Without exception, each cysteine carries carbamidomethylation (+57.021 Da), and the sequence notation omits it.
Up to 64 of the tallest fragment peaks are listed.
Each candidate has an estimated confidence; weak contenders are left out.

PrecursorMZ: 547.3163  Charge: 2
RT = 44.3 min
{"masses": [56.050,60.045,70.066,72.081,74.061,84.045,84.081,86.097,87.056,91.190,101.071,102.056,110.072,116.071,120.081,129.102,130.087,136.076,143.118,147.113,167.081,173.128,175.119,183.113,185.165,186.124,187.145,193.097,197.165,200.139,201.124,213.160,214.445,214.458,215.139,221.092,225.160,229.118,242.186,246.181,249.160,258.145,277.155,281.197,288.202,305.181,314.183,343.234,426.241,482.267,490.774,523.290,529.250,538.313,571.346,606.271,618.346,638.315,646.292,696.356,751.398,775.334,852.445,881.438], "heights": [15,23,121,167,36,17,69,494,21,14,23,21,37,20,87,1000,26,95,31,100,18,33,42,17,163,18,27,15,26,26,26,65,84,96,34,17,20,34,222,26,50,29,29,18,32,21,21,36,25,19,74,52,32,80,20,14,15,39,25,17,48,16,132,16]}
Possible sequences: {"IKTLDFAGTK": 0.99}
Molecular formula: C50H84N12O15
Calculated monoisotopic mass: 1092.6179 Da
Precursor error: +0.1 ppm
Source protein: Ketol-acid reductoisomerase, mitochondrial (CNAG_05725, J9VP67)
Residues: 50-59
Taxon: Cryptococcus neoformans
Observed mass: 1092.618 Da
Termini: one end was not made by the enzyme
Order taken from the database: F6-A7, G8-T9
Fragment matches: 74.061 is imm T | 84.081 is imm K-NH3 | 86.097 is imm L/I | 120.081 is imm F | 129.102 is y1-H2O | 130.087 is y1-NH3 | 147.113 is y1 | 225.160 is b2-NH3 | 242.186 is b2 | 305.181 is y3 | 343.234 is b3 | 490.774 is y9(2+) | 523.290 is y5 | 538.313 is precursor-H2O(2+) | 571.346 is b5 | 638.315 is y6 | 751.398 is y7 | 852.445 is y8

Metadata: Sample: Cryptococcus neoformans VNI. The study asks how combined iron and copper exposure changes the cytoplasmic proteome of two clinical isolates of Cryptococcus neoformans var. grubii VNI with high and low pathogenicity. Each isolate was grown in minimal medium with or without 50 µM iron plus 500 µM copper, in four biological replicates, and the conditions were compared by label-free quantitative proteomics. Conditions of this sample: strain: clinical isolate 2807 (VNI); material: cytoplasmic protein extract of yeast cells; medium: minimal medium. Proteins were cut into peptides with trypsin. Measurements were performed with Q Exactive HF as the instrument.